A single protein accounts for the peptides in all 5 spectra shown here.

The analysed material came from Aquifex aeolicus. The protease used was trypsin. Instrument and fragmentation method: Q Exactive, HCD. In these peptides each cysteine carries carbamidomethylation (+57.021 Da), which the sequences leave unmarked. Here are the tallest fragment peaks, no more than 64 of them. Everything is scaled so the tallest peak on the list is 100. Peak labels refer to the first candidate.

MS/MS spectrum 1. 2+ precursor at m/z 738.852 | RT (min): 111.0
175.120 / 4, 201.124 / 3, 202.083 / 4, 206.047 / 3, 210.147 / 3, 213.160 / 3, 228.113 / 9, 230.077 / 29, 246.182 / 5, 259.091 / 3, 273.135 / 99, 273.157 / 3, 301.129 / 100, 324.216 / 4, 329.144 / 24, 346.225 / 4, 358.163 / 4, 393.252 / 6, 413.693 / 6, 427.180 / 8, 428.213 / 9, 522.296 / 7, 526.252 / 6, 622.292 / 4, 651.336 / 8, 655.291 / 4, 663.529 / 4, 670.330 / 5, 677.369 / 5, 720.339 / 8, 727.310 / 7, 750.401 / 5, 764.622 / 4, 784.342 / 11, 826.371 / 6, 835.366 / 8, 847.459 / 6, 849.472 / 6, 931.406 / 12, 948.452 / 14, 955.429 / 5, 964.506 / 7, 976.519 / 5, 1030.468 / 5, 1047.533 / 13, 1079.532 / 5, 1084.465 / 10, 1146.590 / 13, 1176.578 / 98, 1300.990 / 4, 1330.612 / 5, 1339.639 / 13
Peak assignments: 246.182 = y2 | 273.135 = a2 | 301.129 = b2 | 358.163 = int VEE | 393.252 = y3 | 413.693 = b7 2+ | 522.296 = y4 | 526.252 = int PDDVV | 651.336 = y5 | 670.330 = y11 2+ | 727.310 = b6 | 750.401 = y6 | 826.371 = b7 | 849.472 = y7 | 955.429 = b8 | 964.506 = y8 | 1079.532 = y9 | 1084.465 = b9 | 1176.578 = y10 | 1330.612 = b11 | 1339.639 = y11
Assignment: HYPDDVVEEFVK
Estimated probability: 99%
Alternative assignments: n/a

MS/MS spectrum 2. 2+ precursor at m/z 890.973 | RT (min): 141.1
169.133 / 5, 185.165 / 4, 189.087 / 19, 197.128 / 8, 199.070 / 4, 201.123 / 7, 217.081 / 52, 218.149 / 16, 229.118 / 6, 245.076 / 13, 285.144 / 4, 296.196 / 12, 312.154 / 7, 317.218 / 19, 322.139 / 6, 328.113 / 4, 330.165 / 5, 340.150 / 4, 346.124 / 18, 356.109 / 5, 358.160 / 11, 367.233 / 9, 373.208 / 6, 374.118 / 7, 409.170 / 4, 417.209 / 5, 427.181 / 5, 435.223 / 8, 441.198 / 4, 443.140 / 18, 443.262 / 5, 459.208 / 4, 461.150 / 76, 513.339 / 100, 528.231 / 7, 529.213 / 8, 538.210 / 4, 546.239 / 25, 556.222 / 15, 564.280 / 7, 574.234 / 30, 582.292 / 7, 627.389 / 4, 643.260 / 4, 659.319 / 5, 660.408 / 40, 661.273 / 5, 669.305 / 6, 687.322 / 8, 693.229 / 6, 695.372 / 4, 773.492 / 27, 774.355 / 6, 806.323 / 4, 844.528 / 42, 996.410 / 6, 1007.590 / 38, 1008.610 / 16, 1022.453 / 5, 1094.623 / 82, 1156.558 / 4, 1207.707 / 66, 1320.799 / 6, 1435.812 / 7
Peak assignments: 169.133 = int PV-CO | 189.087 = a2 | 197.128 = int PV | 199.070 = b2-H2O | 201.123 = y2-NH3 | 217.081 = b2 | 218.149 = y2 | 229.118 = int DI | 245.076 = int ED | 296.196 = int PVV | 317.218 = y3 | 322.139 = int SYA | 328.113 = b3-H2O | 340.150 = int EDI-H2O | 346.124 = b3 | 356.109 = int EED-H2O | 358.160 = int EDI | 367.233 = int PVVA | 374.118 = int EED | 435.223 = int LSYA | 443.140 = b4-H2O | 443.262 = int FPVV | 461.150 = b4 | 513.339 = y5 | 546.239 = a5 | 556.222 = b5-H2O | 574.234 = b5 | 659.319 = a6 | 660.408 = y6 | 669.305 = b6-H2O | 687.322 = b6 | 773.492 = y7 | 774.355 = b7 | 844.528 = y8 | 1007.590 = y9 | 1094.623 = y10 | 1207.707 = y11 | 1320.799 = y12 | 1435.812 = y13
Assignment: SEEDILSYALFPVVAK
Estimated probability: 99%
Alternative assignments: n/a

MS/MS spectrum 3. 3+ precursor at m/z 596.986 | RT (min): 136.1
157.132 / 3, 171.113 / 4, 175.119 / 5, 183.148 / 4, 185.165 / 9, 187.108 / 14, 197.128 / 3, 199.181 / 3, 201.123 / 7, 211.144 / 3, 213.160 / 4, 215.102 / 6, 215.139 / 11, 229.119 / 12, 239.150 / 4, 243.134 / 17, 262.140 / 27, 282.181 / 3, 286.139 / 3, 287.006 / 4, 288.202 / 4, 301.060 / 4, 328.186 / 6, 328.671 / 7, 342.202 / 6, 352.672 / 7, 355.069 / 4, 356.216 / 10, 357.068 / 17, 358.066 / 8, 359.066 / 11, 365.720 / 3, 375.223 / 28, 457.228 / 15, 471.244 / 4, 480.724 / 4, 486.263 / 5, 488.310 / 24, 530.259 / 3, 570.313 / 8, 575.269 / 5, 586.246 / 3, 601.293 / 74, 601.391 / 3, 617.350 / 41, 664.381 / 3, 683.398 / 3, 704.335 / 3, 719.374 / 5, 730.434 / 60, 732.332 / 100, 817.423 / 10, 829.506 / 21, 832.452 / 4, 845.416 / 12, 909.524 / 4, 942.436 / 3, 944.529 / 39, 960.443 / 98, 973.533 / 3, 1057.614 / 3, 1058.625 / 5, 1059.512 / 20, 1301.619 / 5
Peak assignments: 185.165 = int VI-CO | 187.108 = int DV-CO | 201.123 = int LD-CO | 213.160 = int VI | 215.102 = int DV | 215.139 = int IE-CO | 229.119 = int LD | 239.150 = b2-NH3 | 243.134 = int IE | 262.140 = y2 | 328.186 = int LDV | 342.202 = int VIE | 356.216 = int IEI | 365.720 = y6 2+ | 375.223 = y3 | 457.228 = int DVIE | 471.244 = int EILD | 480.724 = b8 2+ | 486.263 = b4 | 488.310 = y4 | 530.259 = b9 2+ | 601.293 = b5 | 617.350 = y5 | 704.335 = a6 | 730.434 = y6 | 732.332 = b6 | 817.423 = a7 | 829.506 = y7 | 845.416 = b7 | 942.436 = b8-H2O | 944.529 = y8 | 960.443 = b8 | 1057.614 = y9 | 1059.512 = b9
Assignment: VRTEDMLDVIEILDK
Estimated probability: 99%
Alternative assignments: n/a

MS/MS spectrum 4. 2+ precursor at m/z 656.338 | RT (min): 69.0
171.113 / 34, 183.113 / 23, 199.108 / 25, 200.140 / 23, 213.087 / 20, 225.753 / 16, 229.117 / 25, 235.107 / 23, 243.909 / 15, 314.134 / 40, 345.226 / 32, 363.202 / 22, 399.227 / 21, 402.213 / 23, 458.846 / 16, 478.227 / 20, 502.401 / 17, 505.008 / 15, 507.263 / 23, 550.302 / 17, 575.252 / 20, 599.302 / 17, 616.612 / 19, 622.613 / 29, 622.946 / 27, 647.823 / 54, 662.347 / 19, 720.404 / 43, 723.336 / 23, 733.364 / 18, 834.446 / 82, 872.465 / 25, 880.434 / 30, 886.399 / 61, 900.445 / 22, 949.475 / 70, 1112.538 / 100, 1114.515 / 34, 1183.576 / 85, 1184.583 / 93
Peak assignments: 171.113 = int GI | 183.113 = b2-NH3 | 200.140 = b2 | 229.117 = int EV | 235.107 = int AY | 363.202 = b3 | 399.227 = int GIEV | 478.227 = b4 | 550.302 = y4 | 575.252 = b5-NH3 | 647.823 = p-NH3 2+ | 720.404 = y6 | 834.446 = y7 | 949.475 = y8 | 1112.538 = y9 | 1183.576 = y10 | 1184.583 = y10 M+1
Assignment: KAYDNGIEVFR
Estimated probability: 99%
Alternative assignments: n/a

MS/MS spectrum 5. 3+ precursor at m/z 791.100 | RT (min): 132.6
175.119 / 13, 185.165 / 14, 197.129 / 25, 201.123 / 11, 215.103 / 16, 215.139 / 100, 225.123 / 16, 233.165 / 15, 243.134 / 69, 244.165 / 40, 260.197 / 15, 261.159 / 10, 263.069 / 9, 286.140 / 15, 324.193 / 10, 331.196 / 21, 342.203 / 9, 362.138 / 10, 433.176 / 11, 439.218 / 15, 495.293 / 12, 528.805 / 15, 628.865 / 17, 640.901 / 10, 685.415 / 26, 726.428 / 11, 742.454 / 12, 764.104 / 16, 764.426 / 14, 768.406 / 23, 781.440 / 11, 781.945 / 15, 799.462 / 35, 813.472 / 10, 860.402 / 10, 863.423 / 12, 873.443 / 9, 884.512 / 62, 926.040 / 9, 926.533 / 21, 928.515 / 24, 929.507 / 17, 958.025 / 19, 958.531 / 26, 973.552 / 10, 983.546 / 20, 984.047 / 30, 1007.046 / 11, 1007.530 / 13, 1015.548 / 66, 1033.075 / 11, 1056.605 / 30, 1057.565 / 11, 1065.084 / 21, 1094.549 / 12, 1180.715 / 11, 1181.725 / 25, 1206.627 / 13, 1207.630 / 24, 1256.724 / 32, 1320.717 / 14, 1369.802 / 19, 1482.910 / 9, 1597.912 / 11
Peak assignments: 201.123 = int IS | 215.103 = int VD | 215.139 = a2 | 225.123 = b2-H2O | 243.134 = b2 | 244.165 = y2 | 263.069 = int DM[Oxidation] | 286.140 = int GID | 324.193 = b3-H2O | 331.196 = y3 | 342.203 = b3 | 362.138 = int VDM[Oxidation] | 433.176 = int DM[Oxidation]GI | 439.218 = b4-H2O | 528.805 = y10 2+ | 628.865 = y12 2+ | 685.415 = y7 | 799.462 = y15 2+ | 813.472 = y8 | 884.512 = y17 2+ | 928.515 = y9 | 958.025 = y18 2+ | 958.531 = y18 2+ M+1 | 983.546 = y19-CH4SO 2+ | 984.047 = y19-CH4SO 2+ M+1 | 1007.046 = y19-NH3 2+ | 1015.548 = y19 2+ | 1033.075 = y20-CH4SO 2+ | 1056.605 = y10 | 1065.084 = y20 2+ | 1256.724 = y12 | 1369.802 = y13 | 1482.910 = y14 | 1597.912 = y15
Assignment: ELVDM[Oxidation]GIDIISIKDQAGILSPK
Estimated probability: 99%
Alternative assignments: n/a

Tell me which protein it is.
Oxaloacetate decarboxylase alpha chain (oadA, O67544).

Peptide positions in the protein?
VRTEDMLDVIEILDK (23-37), HYPDDVVEEFVK (92-103), KAYDNGIEVFR (104-114), ELVDMGIDIISIKDQAGILSPK (162-183), SEEDILSYALFPVVAK (423-438).

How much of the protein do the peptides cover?
12% of the sequence (76 out of 620 residues).